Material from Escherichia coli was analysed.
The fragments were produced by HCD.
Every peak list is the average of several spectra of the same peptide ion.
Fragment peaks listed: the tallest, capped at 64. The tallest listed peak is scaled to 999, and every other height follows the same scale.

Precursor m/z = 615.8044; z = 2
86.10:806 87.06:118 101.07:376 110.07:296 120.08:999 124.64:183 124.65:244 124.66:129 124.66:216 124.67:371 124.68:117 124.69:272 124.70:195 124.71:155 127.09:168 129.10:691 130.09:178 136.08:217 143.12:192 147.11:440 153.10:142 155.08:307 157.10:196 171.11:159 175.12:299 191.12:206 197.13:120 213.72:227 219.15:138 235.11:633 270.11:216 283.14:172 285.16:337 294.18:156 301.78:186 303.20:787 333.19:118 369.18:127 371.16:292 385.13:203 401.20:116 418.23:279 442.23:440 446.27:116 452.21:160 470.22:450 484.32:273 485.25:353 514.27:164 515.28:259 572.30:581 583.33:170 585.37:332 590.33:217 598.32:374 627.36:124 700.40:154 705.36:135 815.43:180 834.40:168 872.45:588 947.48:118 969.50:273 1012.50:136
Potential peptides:
- FADGAWHLGTR 0.99
Modified residues: none; Bond coverage: 5 of 10; Taxon: Escherichia coli
Peak identities: 120.08 -> immonium F | 86.10 -> immonium L/I | 175.12 -> y(1) | 110.07 -> immonium H | 191.12 -> a(2) | 583.33 -> y(5) | 1012.50 -> y(9) | 333.19 -> y(3) | 446.27 -> y(4)